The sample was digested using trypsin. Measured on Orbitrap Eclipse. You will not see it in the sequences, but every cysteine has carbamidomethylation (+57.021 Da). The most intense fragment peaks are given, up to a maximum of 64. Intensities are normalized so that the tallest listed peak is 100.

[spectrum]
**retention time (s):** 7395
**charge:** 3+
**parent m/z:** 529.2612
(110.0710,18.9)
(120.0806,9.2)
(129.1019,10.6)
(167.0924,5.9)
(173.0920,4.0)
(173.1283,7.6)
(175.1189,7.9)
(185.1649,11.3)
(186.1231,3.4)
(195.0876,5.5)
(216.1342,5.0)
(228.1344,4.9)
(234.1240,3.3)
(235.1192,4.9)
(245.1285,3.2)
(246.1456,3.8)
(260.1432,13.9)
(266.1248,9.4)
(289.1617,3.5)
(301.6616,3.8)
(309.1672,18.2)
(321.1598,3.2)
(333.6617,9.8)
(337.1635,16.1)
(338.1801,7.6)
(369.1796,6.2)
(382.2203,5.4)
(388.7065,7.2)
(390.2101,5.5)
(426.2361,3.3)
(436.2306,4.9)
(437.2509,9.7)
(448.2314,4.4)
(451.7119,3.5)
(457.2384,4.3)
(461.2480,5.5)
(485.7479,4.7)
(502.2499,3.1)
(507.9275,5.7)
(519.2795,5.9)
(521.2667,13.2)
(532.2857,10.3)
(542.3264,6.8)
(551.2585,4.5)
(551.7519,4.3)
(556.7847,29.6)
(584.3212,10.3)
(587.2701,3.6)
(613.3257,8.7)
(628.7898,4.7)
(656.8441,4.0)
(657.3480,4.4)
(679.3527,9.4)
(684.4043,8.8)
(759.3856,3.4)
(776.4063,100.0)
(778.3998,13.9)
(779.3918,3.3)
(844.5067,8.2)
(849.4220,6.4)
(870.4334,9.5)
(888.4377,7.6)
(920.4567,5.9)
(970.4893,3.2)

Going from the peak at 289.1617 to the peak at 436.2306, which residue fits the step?
For a gap of 147.0689, the match is phenylalanine (F), with residue mass 147.0684.

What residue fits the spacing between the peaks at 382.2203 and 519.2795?
The difference is 137.0592, which corresponds to histidine (H), residue mass 137.0589.

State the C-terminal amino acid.
Arginine (R).

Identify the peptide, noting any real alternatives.
1) RGAPHM[Oxidation]AANLDFNR | 0.99

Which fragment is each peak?
- 110.07: immonium H
- 120.08: immonium F
- 175.12: y1
- 260.14: b5²⁺
- 289.16: y2
- 333.66: b6²⁺
- 369.18: b7²⁺
- 382.22: b4
- 436.23: y3
- 502.25: b5-NH3
- 507.93: p-CH4SO³⁺
- 519.28: b5
- 551.26: y4
- 849.42: y7
- 920.46: y8

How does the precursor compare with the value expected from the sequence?
m/z (calc) = 529.2599; error = +2.4 ppm.

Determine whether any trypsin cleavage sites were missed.
The chain stayed uncut after R1, which makes 1.

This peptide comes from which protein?
Possible dioxygenase (Rv3161c, O53311), residues 129 to 142.

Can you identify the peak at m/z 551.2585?
Ion y4 is the peak at m/z 551.2585: the last 4 residues (DFNR), charge 1+.